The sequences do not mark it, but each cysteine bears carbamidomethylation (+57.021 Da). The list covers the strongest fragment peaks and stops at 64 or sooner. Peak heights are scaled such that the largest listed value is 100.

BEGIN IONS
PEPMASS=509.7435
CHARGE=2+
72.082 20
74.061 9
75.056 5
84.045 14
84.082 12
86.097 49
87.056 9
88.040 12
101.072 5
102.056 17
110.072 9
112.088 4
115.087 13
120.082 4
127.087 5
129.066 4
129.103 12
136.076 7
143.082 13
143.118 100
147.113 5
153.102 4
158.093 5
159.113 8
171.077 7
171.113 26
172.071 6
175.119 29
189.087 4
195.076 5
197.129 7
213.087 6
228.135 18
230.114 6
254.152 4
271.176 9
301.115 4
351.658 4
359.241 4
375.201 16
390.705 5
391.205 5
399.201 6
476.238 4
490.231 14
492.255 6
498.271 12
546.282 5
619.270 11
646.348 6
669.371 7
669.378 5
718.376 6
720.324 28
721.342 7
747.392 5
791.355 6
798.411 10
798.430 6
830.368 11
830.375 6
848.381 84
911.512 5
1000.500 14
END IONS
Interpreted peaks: y1 (175.119), y3 (375.201), y4 (490.231), y5 (619.270), y6 (720.324), y7 (791.355), y8 (848.381), b2 (171.113), b3 (228.135), y1-17 (158.093), y6-18^2 (351.658), y8-18 (830.368), b2-18 (153.102), a2 (143.118), GA-28 internal (101.072), GA internal (129.066), GAT internal (230.114), immonium T (74.061), immonium E-18 (84.045), immonium L/I (86.097), immonium D (88.040), immonium E (102.056), immonium R-17 (112.088)
Likeliest peptide: GIGATEDAER 99%
Elemental formula: C40H67N13O18; Backbone bonds with an ion: 7 of 9; Termini: one end was not made by the enzyme; Residues the ladder does not order: G1-I2, A8-E9

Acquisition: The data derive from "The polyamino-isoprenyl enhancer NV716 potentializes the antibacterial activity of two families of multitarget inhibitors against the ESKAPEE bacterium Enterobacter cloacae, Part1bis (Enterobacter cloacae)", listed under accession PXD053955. Species of origin: Enterobacter cloacae. The sample was digested using trypsin. MS/MS acquired on Q Exactive Plus. Fragment m/z values are singly charged equivalents where a charge could be assigned, and as recorded otherwise.